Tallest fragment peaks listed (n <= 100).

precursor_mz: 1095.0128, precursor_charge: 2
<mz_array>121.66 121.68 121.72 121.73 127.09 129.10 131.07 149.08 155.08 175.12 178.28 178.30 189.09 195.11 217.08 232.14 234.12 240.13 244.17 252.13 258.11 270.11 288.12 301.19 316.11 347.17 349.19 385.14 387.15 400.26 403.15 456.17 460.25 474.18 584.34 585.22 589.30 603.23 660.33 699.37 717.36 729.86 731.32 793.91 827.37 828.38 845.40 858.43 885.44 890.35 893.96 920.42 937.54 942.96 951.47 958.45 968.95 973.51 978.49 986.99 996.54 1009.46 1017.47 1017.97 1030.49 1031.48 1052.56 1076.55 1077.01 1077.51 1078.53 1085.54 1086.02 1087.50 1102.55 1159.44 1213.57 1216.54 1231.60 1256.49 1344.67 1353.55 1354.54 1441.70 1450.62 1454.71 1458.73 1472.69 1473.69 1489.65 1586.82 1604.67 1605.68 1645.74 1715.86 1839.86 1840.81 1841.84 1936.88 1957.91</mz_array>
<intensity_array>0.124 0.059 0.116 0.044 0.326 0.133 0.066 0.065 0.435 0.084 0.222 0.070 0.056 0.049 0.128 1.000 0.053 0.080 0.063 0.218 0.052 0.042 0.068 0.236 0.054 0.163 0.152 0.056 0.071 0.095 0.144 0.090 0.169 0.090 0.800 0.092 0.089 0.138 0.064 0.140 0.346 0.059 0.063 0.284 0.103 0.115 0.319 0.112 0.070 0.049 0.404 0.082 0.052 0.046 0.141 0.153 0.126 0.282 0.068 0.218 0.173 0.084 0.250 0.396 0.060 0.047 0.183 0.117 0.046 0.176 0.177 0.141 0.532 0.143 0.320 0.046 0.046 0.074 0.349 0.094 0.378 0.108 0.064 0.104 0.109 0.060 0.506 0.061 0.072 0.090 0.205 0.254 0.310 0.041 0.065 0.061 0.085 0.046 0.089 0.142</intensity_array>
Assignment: SEADAEKNLEEKQGAEIDGR - 90%
Modifications: none
Formula: C88H145N27O38
Calculated mass: 2188.0244 Da
Mass error: -6.1 ppm
Matched intensity: 54%
Bonds covered: 18 of 19
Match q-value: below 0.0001
Protein match: Nucleolin (Ncl, P09405)
Location: 440-459
Taxon: Mus musculus
Neutral mass: 2188.011 Da
Residues whose order the peaks leave open: S1-E2
Fragment ions:
232.14: y2+
1086.02: parent-H2O++
1458.73: y13+
893.96: y16++
1344.67: y12+
1231.60: y11+
717.36: y7+
1102.55: y10+
845.40: y8+
793.91: y14++
973.51: y9+
986.99: y18++
1586.82: y14+
460.25: y4+
347.17: y3+
958.45: b9+
403.15: b4+
1087.50: b10+
1957.91: b18+
951.47: y17++
1085.54: y10-NH3+
603.23: b6+
217.08: b2+
828.38: y8-NH3+
858.43: y15++
1441.70: y13-NH3+
585.22: b6-H2O+
474.18: b5+
456.17: b5-H2O+
589.30: y5+
175.12: y1+
1216.54: b11+
1473.69: b13+ isotope
387.15: internal-EADA
885.44: y16-NH3++
288.12: b3+
1715.86: y15+
660.33: y6+
731.32: b7+
1472.69: b13+
729.86: y13++
385.14: b4-H2O+
189.09: a2+
316.11: internal-EAD
258.11: internal-ADA
942.96: y17-NH3++
1213.57: y11-H2O+
270.11: b3-H2O+

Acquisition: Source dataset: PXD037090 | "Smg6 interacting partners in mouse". Organism of origin: Mus musculus. Digestion was done with trypsin. Measured on LTQ Orbitrap Elite (HCD).